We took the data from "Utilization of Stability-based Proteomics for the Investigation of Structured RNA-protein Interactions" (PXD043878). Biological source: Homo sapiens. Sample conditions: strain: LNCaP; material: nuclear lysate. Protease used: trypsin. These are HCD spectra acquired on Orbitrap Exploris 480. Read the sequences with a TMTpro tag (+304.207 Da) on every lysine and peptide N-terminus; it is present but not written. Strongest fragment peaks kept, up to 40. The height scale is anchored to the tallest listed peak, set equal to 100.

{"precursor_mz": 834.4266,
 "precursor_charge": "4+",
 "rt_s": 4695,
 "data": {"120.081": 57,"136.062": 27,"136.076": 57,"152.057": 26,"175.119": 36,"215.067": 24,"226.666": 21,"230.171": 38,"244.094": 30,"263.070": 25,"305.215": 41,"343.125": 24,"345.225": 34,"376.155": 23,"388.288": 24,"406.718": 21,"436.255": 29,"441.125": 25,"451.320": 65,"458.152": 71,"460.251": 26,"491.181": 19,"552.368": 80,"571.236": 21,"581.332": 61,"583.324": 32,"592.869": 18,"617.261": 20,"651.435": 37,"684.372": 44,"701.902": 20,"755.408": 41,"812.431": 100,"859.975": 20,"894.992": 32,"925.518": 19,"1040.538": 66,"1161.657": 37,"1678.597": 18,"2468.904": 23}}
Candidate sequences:
#1 MFTAGIDLMDM[Oxidation]ASDILQPKGDDVAR [low, 50%]
#2 MFTAGIDLM[Oxidation]DMASDILQPKGDDVAR [low, 50%]
Marked peaks (top candidate):
812.431 → b5+
1040.538 → b7+
581.332 → y8++
120.081 → imm F
684.372 → b3+
755.408 → b4+
305.215 → tag ion
1161.657 → y8+
175.119 → y1+
345.225 → y3+
894.992 → y14++
583.324 → b2+
436.255 → b1+
460.251 → y4+
263.070 → int DM[Oxidation]
701.902 → y10++
925.518 → b6+